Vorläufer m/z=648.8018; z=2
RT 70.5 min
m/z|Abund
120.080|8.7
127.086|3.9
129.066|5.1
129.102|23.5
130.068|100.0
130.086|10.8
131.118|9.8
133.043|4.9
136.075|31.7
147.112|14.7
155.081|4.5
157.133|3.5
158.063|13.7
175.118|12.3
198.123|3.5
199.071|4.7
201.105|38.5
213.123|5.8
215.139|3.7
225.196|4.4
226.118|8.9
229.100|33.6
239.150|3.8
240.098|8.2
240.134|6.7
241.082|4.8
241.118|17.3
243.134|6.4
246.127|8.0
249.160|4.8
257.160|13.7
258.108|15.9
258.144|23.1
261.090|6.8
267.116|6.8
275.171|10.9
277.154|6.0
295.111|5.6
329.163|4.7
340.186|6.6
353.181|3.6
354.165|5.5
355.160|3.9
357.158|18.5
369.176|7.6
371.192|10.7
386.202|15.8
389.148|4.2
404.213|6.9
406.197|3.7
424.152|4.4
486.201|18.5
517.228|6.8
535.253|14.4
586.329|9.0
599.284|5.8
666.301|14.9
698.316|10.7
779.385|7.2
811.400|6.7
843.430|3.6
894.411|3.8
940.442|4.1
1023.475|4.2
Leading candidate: [Delta:H(2)C(2)]-MAQELYMEQK, 0.90
Modifications: an acetaldehyde adduct on the N-terminus | Monoisotopic mass: 1295.5890 Da | Precursor error: +0.0 ppm | Source protein: Eukaryotic translation initiation factor 3 subunit B (EIF3B, P55884) | Protein positions: 763-772
Ions assigned: {"y1-H2O": 129.102, "a1": 130.068, "y1-NH3": 130.086, "Y immonium": 136.075, "y1": 147.112, "b1": 158.063, "a2": 201.105, "int(EL-CO)": 215.139, "b2": 229.100, "int(QE-H2O)": 240.098, "int(EL)": 243.134, "int(LY-CO)": 249.160, "y2-H2O": 257.160, "int(QE)": 258.108, "y2-NH3": 258.144, "int(ME)": 261.090, "int(YM-CO)": 267.116, "y2": 275.171, "int(LY)": 277.154, "int(YM)": 295.111, "a3": 329.163, "int(QEL-H2O)": 353.181, "b3": 357.158, "int(QEL)": 371.192, "y3-H2O": 386.202, "int(MEQ)": 389.148, "y3": 404.213, "int(ELY)": 406.197, "int(YME)": 424.152, "b4": 486.201, "y4": 535.253, "b5": 599.284, "y5": 698.316, "y6": 811.400, "y7": 940.442}

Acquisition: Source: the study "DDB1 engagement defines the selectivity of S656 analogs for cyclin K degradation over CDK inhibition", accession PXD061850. The sample analysed here came from Homo sapiens. Experimental condition: strain: OCI-AML5; material: cells. For digestion, trypsin was used. Spectra were acquired by HCD fragmentation; the instrument was Q Exactive HF.